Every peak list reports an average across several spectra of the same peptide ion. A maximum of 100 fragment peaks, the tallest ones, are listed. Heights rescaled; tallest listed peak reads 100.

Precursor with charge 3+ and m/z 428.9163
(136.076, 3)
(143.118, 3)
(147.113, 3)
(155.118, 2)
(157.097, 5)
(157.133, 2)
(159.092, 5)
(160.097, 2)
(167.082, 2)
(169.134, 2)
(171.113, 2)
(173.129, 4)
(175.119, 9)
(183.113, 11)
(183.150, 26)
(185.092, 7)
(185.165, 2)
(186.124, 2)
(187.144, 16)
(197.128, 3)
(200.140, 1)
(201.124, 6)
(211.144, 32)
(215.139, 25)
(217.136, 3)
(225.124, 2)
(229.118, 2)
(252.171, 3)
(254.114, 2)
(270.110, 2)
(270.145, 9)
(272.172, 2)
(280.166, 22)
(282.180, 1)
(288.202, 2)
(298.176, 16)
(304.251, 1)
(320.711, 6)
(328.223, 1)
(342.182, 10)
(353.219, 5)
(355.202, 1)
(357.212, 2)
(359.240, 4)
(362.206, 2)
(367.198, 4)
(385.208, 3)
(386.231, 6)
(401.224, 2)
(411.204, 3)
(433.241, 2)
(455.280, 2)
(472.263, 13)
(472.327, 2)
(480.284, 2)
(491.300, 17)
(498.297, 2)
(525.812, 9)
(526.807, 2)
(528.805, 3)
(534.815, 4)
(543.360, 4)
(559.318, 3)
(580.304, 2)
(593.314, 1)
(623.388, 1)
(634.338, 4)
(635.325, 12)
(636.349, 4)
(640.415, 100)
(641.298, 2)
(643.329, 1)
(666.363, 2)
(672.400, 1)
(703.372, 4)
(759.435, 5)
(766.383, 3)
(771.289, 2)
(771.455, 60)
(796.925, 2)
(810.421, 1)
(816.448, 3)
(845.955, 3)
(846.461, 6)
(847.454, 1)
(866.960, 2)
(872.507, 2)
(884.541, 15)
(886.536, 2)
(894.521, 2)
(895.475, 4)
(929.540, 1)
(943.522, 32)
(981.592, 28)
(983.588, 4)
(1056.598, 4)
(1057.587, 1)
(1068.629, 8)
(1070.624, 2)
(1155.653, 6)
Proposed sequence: LSSPIM(ox)PAIAIR
How sure: 0.65
Also possible: LSSP(ox)IMPAIAIR, probability 0.30
The site of the modification is ambiguous.
Peak assignments (top candidate): 640.415 [y(6)], 280.166 [internal SPI-H2O], 298.176 [internal SPI], 183.113 [b(2)-H2O], 270.145 [b(3)-H2O], 175.119 [y(1)], 320.711 [y(6) 2+], 201.124 [b(2)], 353.219 [internal PAIA], 173.129 [a(2)], 367.198 [b(4)-H2O], 359.240 [y(3)], 543.360 [y(5)], 385.208 [b(4)], 288.202 [y(2)], 472.327 [y(4)], 362.206 [y(10) 3+], 498.297 [b(5)], 480.284 [b(5)-H2O], 357.212 [a(4)], 282.180 [internal PAI], 623.388 [y(6)-NH3]

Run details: Species of origin: Escherichia coli. Fragmentation used: HCD.